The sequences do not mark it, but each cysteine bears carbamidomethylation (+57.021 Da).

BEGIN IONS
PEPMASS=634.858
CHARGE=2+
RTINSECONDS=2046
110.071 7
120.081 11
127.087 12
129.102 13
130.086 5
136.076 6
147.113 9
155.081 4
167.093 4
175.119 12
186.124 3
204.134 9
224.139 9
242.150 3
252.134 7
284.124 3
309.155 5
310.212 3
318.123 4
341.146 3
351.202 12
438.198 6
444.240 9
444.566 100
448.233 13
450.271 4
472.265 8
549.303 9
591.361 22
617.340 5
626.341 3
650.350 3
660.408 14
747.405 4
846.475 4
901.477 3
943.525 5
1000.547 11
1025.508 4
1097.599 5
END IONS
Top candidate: [Carbamyl]-KPGPGEPLVFGK [0.99]
Modifications: carbamylation on the N-terminus
Monoisotopic mass: 1267.6925 Da
Intensity explained: 41%
Protein: Branched-chain-amino-acid aminotransferase, mitochondrial (BCAT2, O15382)
Residues: 48-59
Species: Homo sapiens
Neutral mass: 1267.701 Da
Residues whose order the peaks leave open: G5-E6, P7-L8
Fragment ions:
m/z 120.081: imm. F
m/z 129.102: y1-H2O
m/z 130.086: y1-NH3
m/z 147.113: y1
m/z 186.124: y2-H2O
m/z 204.134: y2
m/z 252.134: b2-NH3
m/z 284.124: int(PGE)
m/z 309.155: b3-NH3
m/z 310.212: int(PLV)
m/z 341.146: int(GPGE)
m/z 351.202: y3
m/z 438.198: int(PGPGE)
m/z 450.271: y4
m/z 472.265: y9 2+
m/z 549.303: y11 2+
m/z 626.341: precursor-NH3 2+
m/z 660.408: y6
m/z 846.475: y8
m/z 901.477: b9-NH3
m/z 943.525: y9
m/z 1000.547: y10
m/z 1097.599: y11

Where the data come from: Species: Homo sapiens. The proteins underwent trypsin digestion. Precursor fragmentation: HCD.